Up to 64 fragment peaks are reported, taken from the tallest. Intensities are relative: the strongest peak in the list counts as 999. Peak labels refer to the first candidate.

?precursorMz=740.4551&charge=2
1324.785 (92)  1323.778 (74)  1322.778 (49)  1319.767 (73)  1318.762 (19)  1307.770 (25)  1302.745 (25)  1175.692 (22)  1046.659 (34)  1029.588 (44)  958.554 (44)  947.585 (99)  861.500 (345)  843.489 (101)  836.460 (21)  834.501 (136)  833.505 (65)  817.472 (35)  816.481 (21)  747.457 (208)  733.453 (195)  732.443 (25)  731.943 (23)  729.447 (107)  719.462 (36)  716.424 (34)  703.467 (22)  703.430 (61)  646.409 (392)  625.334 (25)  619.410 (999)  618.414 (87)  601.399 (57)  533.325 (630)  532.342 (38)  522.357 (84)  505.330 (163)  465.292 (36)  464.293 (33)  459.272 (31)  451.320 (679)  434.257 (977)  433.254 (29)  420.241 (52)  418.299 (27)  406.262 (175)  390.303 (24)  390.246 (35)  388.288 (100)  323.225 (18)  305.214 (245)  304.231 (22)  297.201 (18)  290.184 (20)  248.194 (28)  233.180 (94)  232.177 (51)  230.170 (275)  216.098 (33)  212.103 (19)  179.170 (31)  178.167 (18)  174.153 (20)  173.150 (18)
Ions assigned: 451.32 y1 | 522.36 y2 | 619.41 y3 | 733.45 y4 | 834.50 y5 | 947.59 y6 | 1046.66 y7 | 434.26 b1 | 533.33 b2 | 646.41 b3 | 747.46 b4 | 861.50 b5 | 958.55 b6 | 1029.59 b7 | 601.40 y3-H2O | 716.42 y4-NH3 | 817.47 y5-NH3 | 465.29 y6-H2O++ | 729.45 b4-H2O | 843.49 b5-H2O | 406.26 a1 | 505.33 a2 | 618.41 a3 | 719.46 a4 | 833.51 a5 | 731.94 precursor-NH3++ | 212.10 int NP | 216.10 int TN | 305.21 tag ion | 732.44 precursor-NH3++ M+1
Sequence: [TMTpro]-EVLTNPAK[TMTpro] (confidence 99%)
Modifications: a TMTpro tag on the N-terminus and a TMTpro tag on K8 | Molecular formula: C54[13C]14H116N12[15N]4O19 | Precursor error: +0.2 ppm | Share of listed intensity explained: 80% | Bond coverage: 7 of 7 | Measured neutral mass: 1478.896 Da

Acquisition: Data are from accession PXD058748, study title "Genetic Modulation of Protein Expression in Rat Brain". Derived from Rattus norvegicus. Enzymatic digestion was performed using trypsin. Acquisition: HCD on Orbitrap Fusion.